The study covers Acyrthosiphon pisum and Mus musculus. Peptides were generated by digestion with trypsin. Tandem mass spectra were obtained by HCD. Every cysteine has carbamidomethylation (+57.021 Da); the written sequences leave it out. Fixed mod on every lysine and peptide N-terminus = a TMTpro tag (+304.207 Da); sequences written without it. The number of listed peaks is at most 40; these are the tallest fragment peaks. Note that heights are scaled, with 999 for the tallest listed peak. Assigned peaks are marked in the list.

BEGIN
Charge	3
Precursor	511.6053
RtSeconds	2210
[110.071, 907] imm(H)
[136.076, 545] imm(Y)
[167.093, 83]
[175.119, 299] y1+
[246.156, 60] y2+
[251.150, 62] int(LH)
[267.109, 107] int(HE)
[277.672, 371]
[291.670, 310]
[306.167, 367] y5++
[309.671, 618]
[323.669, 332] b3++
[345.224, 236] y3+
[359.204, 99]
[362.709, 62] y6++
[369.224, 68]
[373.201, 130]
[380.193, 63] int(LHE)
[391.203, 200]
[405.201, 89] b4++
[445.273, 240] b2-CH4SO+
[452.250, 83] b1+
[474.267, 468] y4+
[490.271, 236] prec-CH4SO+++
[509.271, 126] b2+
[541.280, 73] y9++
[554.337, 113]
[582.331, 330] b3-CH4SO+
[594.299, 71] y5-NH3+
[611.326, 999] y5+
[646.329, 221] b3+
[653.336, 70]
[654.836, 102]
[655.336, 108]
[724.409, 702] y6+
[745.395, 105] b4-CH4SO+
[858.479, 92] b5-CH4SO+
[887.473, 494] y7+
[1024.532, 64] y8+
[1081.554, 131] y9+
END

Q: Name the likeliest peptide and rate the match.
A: M[+15.9949]GHYLHEVAR
Posterior probability: 0.99
Alternative assignments: none